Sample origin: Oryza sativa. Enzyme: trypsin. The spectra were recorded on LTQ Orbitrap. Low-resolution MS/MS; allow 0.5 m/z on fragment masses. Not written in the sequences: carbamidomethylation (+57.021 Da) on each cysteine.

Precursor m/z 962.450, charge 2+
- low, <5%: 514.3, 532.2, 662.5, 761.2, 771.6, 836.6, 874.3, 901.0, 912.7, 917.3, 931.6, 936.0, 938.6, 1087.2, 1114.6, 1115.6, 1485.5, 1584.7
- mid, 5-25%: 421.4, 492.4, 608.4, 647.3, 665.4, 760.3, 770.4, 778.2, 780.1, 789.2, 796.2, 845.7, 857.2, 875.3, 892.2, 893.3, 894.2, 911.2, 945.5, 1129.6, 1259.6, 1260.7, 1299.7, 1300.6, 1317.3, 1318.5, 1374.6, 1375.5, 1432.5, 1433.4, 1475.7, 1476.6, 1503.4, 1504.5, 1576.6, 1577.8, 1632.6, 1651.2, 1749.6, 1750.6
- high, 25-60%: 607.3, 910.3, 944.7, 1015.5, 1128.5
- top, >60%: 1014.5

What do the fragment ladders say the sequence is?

The precursor ion (m/z 962.450, charge 2+) has a neutral mass of 1922.885 Da.

Series: y; read from: C-terminus; start: water plus a proton (19.018):
y 421.4: +402.4 = a gap, not read here
y 492.4: +71.0 = A
y 607.3: +114.9 = D
y 770.4: +163.1 = Y
y 917.3: +146.9 = F
y 1014.5: +97.2 = P
y 1128.5: +114.0 = N
y 1259.6: +131.1 = M
y 1374.6: +115.0 = D
y 1475.7: +101.1 = T
y 1576.6: +100.9 = T
From the last y ion to the intact peptide (MH+): 347.3 = a gap, not read here

b ions: N-terminus first, starting mass one proton (1.007):
b 665.4: +664.4 = a gap, not read here
b 796.2: +130.8 = M
b 910.3: +114.1 = N
b 1317.3: +407.0 = a gap, not read here
b 1432.5: +115.2 = D
b 1749.6: +317.1 = perhaps M + W (order unknown)
What is left from the last b ion to MH+ less water: 156.3 = R

b 1749.6 plus y 421.4 differs from the neutral mass plus two protons by 246.1 = perhaps D + M, or F + V, or M(+15.99) + V (order unknown)

What the steps support is (347.3 Da)TTDMNPFYDA(246.1 Da)R; they leave the rest open.

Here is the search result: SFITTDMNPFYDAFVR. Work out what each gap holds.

- SFI: calculated 347.185, observed 347.3
- FV: calculated 246.137, observed 246.1
The peptide's calculated mass is 1922.887 Da.

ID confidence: near certain
Fragment matches: {"421.4": "y3", "492.4": "y4", "532.2": "b5-H2O", "607.3": "y5", "608.4": "y5+i", "647.3": "b6-H2O", "665.4": "b6", "770.4": "y6", "771.6": "y6+i", "778.2": "b7-H2O", "796.2": "b7", "845.7": "y14^2", "892.2": "b8-H2O", "893.3": "b8-NH3", "894.2": "b8-NH3+i", "910.3": "b8", "911.2": "b8+i", "917.3": "y7", "1014.5": "y8", "1015.5": "y8+i", "1128.5": "y9", "1129.6": "y9+i", "1259.6": "y10", "1260.7": "y10+i", "1299.7": "b11-H2O", "1300.6": "b11-NH3", "1317.3": "b11", "1318.5": "b11+i", "1374.6": "y11", "1375.5": "y11+i", "1432.5": "b12", "1433.4": "b12+i", "1475.7": "y12", "1476.6": "y12+i", "1485.5": "b13-H2O", "1576.6": "y13", "1577.8": "y13+i", "1632.6": "b14-H2O", "1749.6": "b15"}